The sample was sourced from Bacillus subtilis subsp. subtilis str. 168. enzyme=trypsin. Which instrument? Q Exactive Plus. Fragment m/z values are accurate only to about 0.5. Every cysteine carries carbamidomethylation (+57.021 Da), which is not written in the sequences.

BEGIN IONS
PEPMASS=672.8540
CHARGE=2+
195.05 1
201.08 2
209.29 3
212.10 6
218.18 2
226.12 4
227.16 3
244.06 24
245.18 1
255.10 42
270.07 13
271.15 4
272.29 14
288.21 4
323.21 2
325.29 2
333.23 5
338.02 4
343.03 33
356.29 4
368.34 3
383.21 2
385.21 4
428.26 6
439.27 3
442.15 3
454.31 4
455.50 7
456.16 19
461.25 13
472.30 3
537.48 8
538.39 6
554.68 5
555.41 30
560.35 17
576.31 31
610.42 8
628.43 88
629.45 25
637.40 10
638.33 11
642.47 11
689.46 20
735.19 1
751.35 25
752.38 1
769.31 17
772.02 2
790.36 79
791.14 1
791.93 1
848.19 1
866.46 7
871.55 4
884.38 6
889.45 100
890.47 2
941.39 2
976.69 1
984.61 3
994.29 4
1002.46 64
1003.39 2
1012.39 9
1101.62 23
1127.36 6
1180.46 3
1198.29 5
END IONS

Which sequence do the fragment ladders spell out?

Precursor m/z 672.8540, charge 2+, neutral mass 1343.693 Da.

y series, read from the C-terminus, starting from water plus a proton (19.018):
y2 218.18: +199.16 = tentatively A + K/Q, order unknown
y3 333.23: +115.05 = D
y(n) 461.25: +128.02 = tentatively K/Q, or A + G, order unknown
y(n) 576.31: +115.06 = D
y(n) 689.46: +113.15 = L/I
y(n) 790.36: +100.90 = T
y(n) 889.45: +99.09 = V
y(n) 1002.46: +113.01 = L/I
y(n) 1101.62: +99.16 = V
End of the y ladder to MH+: 243.08 = tentatively D + K/Q, or E + N, or G + W, or R + S, order unknown

b series, read from the N-terminus, beginning at a proton (1.007):
b2 244.06: +243.05 = tentatively D + K/Q, or E + N, or G + W, or R + S, order unknown
b3 343.03: +98.97 = V
b4 456.16: +113.13 = L/I
b5 555.41: +99.25 = V
b7 769.31: +213.90 = tentatively D + V, or L/I + T, order unknown
b8 884.38: +115.07 = D
b9 941.39: +57.01 = G
b10 1012.39: +71.00 = A
b11 1127.36: +114.97 = D
Gap between the last b ion and the whole peptide (MH+, less water): 199.33 = tentatively A + K/Q, order unknown

Reading, N- to C-terminus: {243.05}VLVTLDGAD{199.16} (unresolved stretches are given as masses). L stands for leucine or isoleucine, which have the same mass.

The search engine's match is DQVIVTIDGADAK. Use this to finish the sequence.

DQ accounts for the 243.05 gap (calc. 243.086).
AK accounts for the 199.16 gap (calc. 199.132).
Peptide mass: 1343.693 Da (calculated).

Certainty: near certain
Ion assignments:
889.45 y9
790.36 y8
1002.46 y10
343.03 b3
576.31 y6
555.41 b5
751.35 b7-H2O
244.06 b2
1101.62 y11
689.46 y7
456.16 b4
769.31 b7
461.25 y5
638.33 b6-H2O
1012.39 b10
537.48 b5-H2O
866.46 b8-H2O
428.26 a4
1127.36 b11
884.38 b8
333.23 y3
226.12 b2-H2O
871.55 y9-H2O
439.27 b4-NH3
1180.46 b12-H2O
201.08 y2-NH3
325.29 b3-H2O
941.39 b9
218.18 y2
1003.39 y10 isotope
890.47 y9 isotope